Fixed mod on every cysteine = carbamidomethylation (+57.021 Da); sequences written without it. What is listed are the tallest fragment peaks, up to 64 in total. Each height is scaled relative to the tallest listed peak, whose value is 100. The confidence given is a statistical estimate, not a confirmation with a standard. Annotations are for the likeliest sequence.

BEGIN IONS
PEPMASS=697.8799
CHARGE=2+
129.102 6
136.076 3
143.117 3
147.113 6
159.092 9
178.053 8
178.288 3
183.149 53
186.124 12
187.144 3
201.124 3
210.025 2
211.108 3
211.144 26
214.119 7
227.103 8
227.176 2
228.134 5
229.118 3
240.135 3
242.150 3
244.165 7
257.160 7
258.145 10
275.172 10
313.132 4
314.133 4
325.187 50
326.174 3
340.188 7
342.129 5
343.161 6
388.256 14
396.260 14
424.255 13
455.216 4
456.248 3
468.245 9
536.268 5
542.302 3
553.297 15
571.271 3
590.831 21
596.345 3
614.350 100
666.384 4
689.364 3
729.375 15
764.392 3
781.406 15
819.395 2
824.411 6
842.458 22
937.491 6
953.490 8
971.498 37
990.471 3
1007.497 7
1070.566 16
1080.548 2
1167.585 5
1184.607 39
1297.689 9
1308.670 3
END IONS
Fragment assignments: 129.10 [y1-H2O] | 147.11 [y1] | 183.15 [a2] | 186.12 [int NV-CO] | 201.12 [int VE-CO] | 211.11 [int VE-H2O] | 211.14 [b2] | 214.12 [int NV] | 227.10 [int PE] | 228.13 [int LN] | 229.12 [int VE] | 242.15 [int IQ] | 257.16 [y2-H2O] | 258.15 [y2-NH3] | 275.17 [y2] | 325.19 [b3] | 340.19 [int PEI] | 342.13 [int DPE] | 343.16 [int NVE] | 388.26 [y3] | 396.26 [a4] | 424.26 [b4] | 468.25 [int PEIQ] | 536.27 [b5-NH3] | 553.30 [b5] | 596.35 [y5-H2O] | 614.35 [y5] | 666.38 [b6] | 689.36 [precursor-NH3^2] | 729.38 [y6] | 764.39 [b7-NH3] | 781.41 [b7] | 842.46 [y7] | 953.49 [y8-H2O] | 971.50 [y8] | 990.47 [b9-NH3] | 1007.50 [b9] | 1070.57 [y9] | 1167.59 [y10-NH3] | 1184.61 [y10] | 1297.69 [y11]
Possible identities:
* PLNVELDPEIQK [tentative, 50%]
* PLNVEIDPEIQK [tentative, 50%]
Precursor neutral mass: 1393.745 Da

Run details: The sample analysed here came from Mus musculus. Sample conditions: strain: EGFP-SSC cell line; material: spermatogonial stem cell lysate; treatment: H3S10ph peptide bait; time: 48 h differentiation co-culture; extract: biotin-streptavidin peptide pull-down, on-bead digest. The enzyme used for digestion was trypsin. Instrument: Orbitrap Fusion Lumos. Fragments with a clear isotope pattern were recalculated as singly charged ions.